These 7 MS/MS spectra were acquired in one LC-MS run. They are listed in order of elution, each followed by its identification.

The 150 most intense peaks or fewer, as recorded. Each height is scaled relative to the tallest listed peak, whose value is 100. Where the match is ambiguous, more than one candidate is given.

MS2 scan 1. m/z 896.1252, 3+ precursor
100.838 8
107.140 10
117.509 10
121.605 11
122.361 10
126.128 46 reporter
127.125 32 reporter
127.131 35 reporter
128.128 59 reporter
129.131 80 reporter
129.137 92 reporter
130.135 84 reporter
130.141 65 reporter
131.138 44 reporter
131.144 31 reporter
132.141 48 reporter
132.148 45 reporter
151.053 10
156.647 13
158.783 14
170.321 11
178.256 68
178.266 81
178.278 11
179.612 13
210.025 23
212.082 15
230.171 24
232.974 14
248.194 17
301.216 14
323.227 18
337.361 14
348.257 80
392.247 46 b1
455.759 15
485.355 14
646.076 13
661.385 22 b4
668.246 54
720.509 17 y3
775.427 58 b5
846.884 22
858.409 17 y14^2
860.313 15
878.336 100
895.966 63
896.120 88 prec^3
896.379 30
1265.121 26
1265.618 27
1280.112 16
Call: [TMTpro]-SPATNPVSSSGGGMSDDDK[TMTpro]IR [90%]
Explained intensity: 51%
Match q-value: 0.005

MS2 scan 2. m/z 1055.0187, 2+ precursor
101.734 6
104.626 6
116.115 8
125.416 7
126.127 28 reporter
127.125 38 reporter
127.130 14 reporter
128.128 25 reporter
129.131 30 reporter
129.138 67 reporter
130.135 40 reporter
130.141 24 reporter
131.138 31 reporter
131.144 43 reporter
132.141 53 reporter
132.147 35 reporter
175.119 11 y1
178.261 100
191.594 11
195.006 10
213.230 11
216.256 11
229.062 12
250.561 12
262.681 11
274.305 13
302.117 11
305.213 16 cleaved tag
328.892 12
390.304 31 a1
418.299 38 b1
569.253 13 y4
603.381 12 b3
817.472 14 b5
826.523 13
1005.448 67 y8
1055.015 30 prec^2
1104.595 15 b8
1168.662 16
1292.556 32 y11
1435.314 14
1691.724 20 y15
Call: [TMTpro]-IANVDTADTATYYC[Carbamidomethyl]AR [90%]
Explained intensity: 72%
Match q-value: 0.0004

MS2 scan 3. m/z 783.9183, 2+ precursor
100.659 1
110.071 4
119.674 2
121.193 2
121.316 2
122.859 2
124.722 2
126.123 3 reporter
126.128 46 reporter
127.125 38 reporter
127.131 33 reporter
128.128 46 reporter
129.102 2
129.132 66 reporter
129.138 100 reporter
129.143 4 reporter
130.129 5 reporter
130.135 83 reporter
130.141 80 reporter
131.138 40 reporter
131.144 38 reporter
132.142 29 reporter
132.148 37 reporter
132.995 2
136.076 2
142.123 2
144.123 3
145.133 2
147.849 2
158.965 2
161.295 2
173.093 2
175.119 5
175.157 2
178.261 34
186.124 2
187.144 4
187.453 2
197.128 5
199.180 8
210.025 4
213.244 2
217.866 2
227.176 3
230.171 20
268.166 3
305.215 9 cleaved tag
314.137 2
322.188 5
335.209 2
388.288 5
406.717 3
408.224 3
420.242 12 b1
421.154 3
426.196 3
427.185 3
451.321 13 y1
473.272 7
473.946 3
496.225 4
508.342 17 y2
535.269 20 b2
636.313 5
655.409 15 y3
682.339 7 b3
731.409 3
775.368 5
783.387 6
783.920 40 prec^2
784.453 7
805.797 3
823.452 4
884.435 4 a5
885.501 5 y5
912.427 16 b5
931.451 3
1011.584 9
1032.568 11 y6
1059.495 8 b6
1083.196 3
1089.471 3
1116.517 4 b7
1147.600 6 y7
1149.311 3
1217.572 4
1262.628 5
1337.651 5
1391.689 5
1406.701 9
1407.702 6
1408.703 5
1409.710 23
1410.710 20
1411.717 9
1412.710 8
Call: [TMTpro]-DDFTEFGK[TMTpro] [99%]
Explained intensity: 72%
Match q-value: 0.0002

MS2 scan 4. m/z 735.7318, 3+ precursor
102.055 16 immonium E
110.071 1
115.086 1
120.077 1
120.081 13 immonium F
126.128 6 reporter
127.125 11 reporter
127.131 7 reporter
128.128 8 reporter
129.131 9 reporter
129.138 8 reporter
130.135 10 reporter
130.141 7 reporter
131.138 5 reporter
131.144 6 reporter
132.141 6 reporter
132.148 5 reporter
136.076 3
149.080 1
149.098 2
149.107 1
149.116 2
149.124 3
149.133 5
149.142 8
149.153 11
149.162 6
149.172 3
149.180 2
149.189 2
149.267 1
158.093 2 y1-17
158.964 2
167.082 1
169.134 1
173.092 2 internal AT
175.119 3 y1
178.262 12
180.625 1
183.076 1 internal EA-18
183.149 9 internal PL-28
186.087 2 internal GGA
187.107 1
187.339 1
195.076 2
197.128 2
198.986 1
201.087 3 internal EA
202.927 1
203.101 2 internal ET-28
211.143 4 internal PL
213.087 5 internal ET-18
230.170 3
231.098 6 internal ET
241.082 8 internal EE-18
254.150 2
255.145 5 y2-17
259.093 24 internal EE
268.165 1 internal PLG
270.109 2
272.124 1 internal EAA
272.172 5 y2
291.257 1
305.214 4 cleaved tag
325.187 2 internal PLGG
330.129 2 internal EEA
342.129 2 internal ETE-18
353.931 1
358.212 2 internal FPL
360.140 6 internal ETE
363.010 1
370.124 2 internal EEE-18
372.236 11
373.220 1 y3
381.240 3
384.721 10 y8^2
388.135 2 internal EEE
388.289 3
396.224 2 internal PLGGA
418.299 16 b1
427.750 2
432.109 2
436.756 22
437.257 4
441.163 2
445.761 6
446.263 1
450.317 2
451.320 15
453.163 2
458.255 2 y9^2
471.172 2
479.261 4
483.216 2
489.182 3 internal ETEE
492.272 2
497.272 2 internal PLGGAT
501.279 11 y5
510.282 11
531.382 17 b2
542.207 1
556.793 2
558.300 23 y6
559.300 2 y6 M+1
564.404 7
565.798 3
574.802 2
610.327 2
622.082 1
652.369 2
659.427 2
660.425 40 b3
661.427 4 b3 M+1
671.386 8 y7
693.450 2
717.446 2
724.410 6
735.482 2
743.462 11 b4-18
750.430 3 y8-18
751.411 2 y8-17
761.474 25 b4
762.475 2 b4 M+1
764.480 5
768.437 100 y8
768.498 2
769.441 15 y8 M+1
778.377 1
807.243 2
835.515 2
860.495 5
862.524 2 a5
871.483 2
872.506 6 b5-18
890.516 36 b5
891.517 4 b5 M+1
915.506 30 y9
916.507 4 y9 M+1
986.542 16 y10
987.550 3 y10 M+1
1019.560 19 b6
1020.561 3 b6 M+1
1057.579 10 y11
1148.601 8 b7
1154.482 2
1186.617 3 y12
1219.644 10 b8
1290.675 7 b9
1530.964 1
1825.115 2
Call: [TMTpro]-LLETEEEAAFPLGGATPR [99%]
Explained intensity: 74%
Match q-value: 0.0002

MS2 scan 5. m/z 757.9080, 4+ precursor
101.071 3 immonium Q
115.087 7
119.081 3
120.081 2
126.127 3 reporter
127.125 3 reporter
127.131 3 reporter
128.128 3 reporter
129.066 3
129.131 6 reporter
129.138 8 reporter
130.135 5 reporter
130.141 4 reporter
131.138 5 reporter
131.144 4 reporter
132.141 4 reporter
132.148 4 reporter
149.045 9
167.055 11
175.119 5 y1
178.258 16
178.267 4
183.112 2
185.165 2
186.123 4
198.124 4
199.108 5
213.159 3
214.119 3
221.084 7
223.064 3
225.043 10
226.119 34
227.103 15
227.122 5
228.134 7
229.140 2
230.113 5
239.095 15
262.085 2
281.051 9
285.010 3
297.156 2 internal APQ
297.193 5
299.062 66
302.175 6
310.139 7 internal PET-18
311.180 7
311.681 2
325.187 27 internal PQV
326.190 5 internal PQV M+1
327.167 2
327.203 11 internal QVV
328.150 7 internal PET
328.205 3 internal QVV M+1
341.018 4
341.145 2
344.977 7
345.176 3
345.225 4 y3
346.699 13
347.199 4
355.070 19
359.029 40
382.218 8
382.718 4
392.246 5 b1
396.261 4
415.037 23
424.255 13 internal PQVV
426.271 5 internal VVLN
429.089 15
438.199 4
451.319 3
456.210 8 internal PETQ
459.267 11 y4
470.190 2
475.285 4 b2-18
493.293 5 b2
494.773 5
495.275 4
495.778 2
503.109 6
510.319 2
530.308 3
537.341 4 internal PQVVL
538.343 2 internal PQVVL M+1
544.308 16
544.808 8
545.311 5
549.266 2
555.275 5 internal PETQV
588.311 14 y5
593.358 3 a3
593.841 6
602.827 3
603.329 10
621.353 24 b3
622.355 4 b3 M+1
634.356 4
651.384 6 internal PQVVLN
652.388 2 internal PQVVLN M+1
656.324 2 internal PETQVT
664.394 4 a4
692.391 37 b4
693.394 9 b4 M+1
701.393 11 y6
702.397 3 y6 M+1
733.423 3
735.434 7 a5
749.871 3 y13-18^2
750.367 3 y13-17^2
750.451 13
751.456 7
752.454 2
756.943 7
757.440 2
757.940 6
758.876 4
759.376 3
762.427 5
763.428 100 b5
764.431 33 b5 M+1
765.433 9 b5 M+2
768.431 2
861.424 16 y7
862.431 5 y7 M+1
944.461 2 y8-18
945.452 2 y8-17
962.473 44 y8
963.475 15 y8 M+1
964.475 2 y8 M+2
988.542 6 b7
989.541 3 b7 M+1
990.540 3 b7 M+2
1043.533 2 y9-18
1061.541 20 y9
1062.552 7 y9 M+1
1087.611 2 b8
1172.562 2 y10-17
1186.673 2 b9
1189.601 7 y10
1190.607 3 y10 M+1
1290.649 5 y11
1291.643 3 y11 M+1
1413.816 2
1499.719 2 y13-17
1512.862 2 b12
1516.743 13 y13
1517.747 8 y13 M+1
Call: [TMTpro]-STQAAPQVVLNVPETQVTC[Carbamidomethyl]LENGLR [99%]
Explained intensity: 53%
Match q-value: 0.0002

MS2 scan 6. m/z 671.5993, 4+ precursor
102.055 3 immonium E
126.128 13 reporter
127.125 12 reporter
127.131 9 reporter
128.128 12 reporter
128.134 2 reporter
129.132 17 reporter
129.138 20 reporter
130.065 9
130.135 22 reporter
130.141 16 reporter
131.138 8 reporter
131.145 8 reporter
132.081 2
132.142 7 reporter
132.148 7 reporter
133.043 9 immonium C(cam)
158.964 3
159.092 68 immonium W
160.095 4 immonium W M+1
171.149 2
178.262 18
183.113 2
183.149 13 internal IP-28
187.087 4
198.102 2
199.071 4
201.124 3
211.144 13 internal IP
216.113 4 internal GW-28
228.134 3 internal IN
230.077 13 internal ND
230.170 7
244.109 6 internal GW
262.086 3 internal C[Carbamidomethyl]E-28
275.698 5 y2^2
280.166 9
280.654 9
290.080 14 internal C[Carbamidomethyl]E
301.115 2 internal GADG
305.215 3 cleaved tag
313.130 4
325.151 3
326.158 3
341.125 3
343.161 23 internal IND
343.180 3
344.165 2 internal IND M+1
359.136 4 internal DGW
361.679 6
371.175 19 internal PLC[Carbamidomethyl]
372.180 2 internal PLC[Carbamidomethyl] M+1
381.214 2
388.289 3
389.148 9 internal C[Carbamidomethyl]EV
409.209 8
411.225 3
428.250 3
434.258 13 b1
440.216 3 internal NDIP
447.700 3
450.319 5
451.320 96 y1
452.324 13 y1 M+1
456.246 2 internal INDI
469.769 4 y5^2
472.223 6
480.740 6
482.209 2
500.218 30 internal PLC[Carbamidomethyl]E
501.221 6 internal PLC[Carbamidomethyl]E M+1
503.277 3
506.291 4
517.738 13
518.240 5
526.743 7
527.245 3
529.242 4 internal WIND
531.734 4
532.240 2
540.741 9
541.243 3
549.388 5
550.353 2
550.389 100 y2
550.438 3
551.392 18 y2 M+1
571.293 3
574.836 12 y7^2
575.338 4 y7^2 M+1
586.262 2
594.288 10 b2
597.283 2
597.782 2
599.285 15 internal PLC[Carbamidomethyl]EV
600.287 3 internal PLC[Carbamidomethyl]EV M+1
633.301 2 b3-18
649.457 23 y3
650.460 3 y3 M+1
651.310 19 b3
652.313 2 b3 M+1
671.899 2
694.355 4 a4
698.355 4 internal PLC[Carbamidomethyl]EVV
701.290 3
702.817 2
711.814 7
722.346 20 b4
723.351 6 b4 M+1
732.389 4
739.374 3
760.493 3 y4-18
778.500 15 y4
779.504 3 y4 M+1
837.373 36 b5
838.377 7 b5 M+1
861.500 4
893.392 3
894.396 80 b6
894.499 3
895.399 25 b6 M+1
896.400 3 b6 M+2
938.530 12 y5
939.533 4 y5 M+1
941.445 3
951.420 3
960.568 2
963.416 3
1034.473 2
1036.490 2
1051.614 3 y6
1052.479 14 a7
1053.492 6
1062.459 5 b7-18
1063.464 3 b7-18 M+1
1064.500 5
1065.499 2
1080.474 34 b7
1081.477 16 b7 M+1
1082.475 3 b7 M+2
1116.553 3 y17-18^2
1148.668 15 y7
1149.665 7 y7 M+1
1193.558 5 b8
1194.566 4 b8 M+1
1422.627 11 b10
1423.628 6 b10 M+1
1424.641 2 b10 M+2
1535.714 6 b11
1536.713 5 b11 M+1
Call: [TMTpro]-EC[Carbamidomethyl]GADGWINDIPLC[Carbamidomethyl]EVVK[TMTpro] [99%]
Explained intensity: 81%
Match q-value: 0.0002

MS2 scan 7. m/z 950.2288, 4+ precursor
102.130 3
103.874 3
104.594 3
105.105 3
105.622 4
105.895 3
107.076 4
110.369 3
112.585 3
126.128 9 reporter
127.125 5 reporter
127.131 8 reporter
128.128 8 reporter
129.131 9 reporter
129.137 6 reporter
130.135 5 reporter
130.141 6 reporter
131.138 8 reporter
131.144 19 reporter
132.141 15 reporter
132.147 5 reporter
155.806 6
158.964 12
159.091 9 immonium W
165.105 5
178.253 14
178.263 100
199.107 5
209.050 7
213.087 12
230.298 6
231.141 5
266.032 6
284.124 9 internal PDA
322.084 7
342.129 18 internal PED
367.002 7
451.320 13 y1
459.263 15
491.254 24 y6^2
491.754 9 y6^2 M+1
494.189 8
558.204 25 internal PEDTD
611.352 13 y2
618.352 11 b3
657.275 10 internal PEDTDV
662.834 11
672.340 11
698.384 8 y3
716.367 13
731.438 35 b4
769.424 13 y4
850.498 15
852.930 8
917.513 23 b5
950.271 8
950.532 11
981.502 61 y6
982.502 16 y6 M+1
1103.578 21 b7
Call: [TMTpro]-AQNLWGESTC[Carbamidomethyl]AAELLVLPEDTDVPDASC[Carbamidomethyl]K[TMTpro] [90%]
Explained intensity: 57%
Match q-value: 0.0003

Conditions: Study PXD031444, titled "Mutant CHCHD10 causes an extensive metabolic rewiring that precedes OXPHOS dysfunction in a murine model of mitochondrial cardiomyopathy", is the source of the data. Source organism: Mus musculus. Heart tissue was minced, homogenized and lysed in 9 M urea, 50 mM Tris pH 8 with phosphatase and protease inhibitors. LC-MS/MS was run on an Orbitrap Fusion Lumos. Enzymatic digestion was performed using trypsin. Recorded with HCD fragmentation (instrument: Orbitrap Fusion Lumos).